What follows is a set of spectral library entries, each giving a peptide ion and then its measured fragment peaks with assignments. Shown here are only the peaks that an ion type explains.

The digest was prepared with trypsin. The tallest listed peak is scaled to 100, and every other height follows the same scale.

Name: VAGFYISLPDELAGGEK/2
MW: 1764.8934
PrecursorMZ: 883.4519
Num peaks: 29
228.129 3 b3
368.157 9 int GFY
375.199 19 b4
390.196 8 y4
444.206 3 y5-NH3
461.228 5 y5
510.265 16 a5
538.260 43 b5
574.320 5 y6
623.348 17 a6
633.335 4 b6-H2O
651.344 34 b6
696.353 5 y13++
703.349 4 y7
720.375 18 b7-H2O
738.380 10 b7
833.447 23 b8-H2O
851.467 19 b8
874.438 4 p-H2O++
874.950 4 p-NH3++
915.436 48 y9
1028.516 5 y10
1029.524 5 y10 isotope
1115.557 48 y11
1228.636 5 y12
1229.640 5 y12 isotope
1391.701 10 y13
1538.781 10 y14
1765.897 100 p
Probability: 99%

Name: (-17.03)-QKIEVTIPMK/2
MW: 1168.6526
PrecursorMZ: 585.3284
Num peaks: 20
278.149 8 y2
325.216 5 a3
330.162 2 int EVT
353.217 11 b3
375.201 41 y3
482.258 8 b4
488.290 6 y4
512.281 2 b9++
553.328 6 a5
581.324 12 b5
589.335 19 y5
664.358 5 b6-H2O
682.374 4 b6
688.397 17 y6
777.439 8 b7-H2O
795.458 15 b7
799.436 2 y7-H2O
817.438 20 y7
930.535 4 y8
1169.651 100 p
Probability: 99%

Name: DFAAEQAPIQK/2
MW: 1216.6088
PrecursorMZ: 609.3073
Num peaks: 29
235.102 57 a2
258.141 6 y2-NH3
263.097 44 b2
275.165 4 y2
329.140 4 int AEQ
334.136 50 b3
400.177 6 int AAEQ
405.172 22 b4
410.236 4 int QAPI
434.229 3 y8-NH3++
468.274 5 y4-NH3
469.250 3 y9-H2O++
485.302 100 y4
516.203 6 b5-H2O
534.211 12 b5
551.784 3 y10++
556.341 70 y5
600.794 7 p-NH3++
644.261 5 b6-H2O
662.269 9 b6
667.372 17 y6-NH3
684.399 71 y6
715.291 5 b7-H2O
733.307 12 b7
795.425 8 y7-H2O
813.443 67 y7
884.479 73 y8
943.445 4 b9
955.518 55 y9
Probability: 99%

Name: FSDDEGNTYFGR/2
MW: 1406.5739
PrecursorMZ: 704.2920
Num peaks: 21
318.089 27 int SDD
332.116 14 b3-H2O
350.127 22 b3
379.201 26 y3
447.143 7 b4-H2O
542.268 100 y4
566.207 14 a5
576.195 17 b5-H2O
594.197 49 b5
626.277 8 y5-NH3
633.206 9 b6-H2O
643.317 28 y5
695.284 39 p-H2O++
695.779 60 p-NH3++
757.362 18 y6
814.377 73 y7
866.307 19 b8
943.421 48 y8
1058.450 12 y9
1158.448 7 b10-H2O
1173.468 21 y10
Probability: 99%

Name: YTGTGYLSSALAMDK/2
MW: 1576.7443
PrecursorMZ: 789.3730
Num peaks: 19
265.111 8 b2
304.127 18 b3-H2O
316.166 6 int LAM
423.186 9 b4
462.193 8 b5-H2O
464.213 15 y4
480.200 18 b5
643.267 15 b6
648.315 14 y13-H2O++
657.316 7 y13++
735.362 30 y7
756.350 7 b7
822.400 71 y8
935.482 21 y9
1155.573 8 y11
1156.576 10 y11 isotope
1396.669 22 y14-H2O
1414.673 35 y14
1577.733 100 p
Probability: 99%